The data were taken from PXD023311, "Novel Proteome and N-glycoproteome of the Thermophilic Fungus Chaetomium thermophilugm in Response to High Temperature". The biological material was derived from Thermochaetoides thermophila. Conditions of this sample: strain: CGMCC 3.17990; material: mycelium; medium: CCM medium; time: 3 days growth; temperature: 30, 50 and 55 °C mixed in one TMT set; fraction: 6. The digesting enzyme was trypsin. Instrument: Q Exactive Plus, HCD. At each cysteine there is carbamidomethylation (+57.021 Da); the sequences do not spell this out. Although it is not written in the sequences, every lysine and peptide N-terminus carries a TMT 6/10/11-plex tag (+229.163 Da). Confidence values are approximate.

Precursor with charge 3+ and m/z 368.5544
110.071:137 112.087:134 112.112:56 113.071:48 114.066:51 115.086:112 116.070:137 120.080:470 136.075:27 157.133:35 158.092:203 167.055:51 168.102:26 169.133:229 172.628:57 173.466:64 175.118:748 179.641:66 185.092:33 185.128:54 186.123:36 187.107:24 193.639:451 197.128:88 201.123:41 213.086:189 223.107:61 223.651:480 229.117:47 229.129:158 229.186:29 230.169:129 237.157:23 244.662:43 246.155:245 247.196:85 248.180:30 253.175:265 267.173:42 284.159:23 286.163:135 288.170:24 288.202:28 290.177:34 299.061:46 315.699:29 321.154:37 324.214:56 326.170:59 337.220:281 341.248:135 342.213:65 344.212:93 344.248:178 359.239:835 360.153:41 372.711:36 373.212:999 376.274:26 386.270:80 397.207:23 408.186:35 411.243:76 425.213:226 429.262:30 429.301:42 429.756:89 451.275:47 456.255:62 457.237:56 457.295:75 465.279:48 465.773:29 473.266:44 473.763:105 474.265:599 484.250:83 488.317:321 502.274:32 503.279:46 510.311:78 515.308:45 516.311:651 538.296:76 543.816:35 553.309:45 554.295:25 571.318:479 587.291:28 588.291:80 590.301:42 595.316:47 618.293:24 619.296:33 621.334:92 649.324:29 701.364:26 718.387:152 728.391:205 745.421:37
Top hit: RFPDLAR
Certainty: almost certain, 99%
Calculated mass: 1102.6450 Da
Error: -3.3 ppm
Taxon: Chaetomium thermophilum
Labelled peaks: {"b4^2+": 373.212, "y3": 359.239, "y1": 175.118, "b2-NH3": 516.311, "y4": 474.265, "y5": 571.318, "imm(F)": 120.080, "b1^2+": 193.639, "y2": 246.155, "b4-NH3": 728.391, "y1-NH3": 158.092, "int(PD)": 213.086, "y2-NH3": 229.129, "y6": 718.387, "y5^2+": 286.163, "imm(R-NH3)": 112.087, "intact tag": 230.169, "b5^2+": 429.756, "b1": 386.270, "y3-NH3": 342.213, "y4-H2O": 456.255, "int(PDL)": 326.170, "y4-NH3": 457.237, "int(LA)": 185.128, "int(DL)": 229.117, "y5-H2O": 553.309, "b2^2+": 267.173, "int(FPD)": 360.153, "int(DL-CO)": 201.123, "b4": 745.421, "int(LA-CO)": 157.133, "int(PD-CO)": 185.092, "b3^2+": 315.699, "y6-NH3": 701.364, "y5-NH3": 554.295, "int(PDLA)": 397.207}